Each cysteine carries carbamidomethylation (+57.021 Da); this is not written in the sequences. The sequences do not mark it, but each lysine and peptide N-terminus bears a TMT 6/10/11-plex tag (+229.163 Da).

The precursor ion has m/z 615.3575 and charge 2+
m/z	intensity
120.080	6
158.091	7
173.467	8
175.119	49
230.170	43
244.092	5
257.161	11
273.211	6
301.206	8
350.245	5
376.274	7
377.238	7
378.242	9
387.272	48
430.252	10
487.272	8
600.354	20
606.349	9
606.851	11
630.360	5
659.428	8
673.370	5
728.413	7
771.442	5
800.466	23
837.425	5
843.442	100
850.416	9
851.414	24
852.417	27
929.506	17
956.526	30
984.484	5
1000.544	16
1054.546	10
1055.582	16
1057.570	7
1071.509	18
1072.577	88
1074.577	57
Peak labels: 175.119 [y1] | 387.272 [y3] | 630.360 [y5] | 800.466 [y7] | 929.506 [y8] | 301.206 [b1] | 430.252 [b2] | 487.272 [b3] | 600.354 [b4] | 728.413 [b5] | 843.442 [b6] | 956.526 [b7] | 1055.582 [b8] | 158.091 [y1-NH3] | 257.161 [y2-NH3] | 273.211 [a1] | 606.349 [parent-H2O^2+] | 606.851 [parent-NH3^2+] | 244.092 [internal-QD] | 230.170 [intact tag]
Peptide call: AEGLQDIVR 99%
Precursor mass error: +2.1 ppm; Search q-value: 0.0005; Protein: Uncharacterized protein (CHLRE_01g012350v5, A0A2K3E5I9); Residues: 891-899; Species: Chlamydomonas reinhardtii; Observed mass: 1228.700 Da; Order not shown by the fragments: none

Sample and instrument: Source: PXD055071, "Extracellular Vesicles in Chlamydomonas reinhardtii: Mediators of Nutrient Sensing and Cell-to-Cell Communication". The sample derives from Chlamydomonas reinhardtii. Sample details: material: extracellular vesicles from culture medium. Digested with trypsin. The instrument in this experiment was Orbitrap Fusion; ions were fragmented by HCD.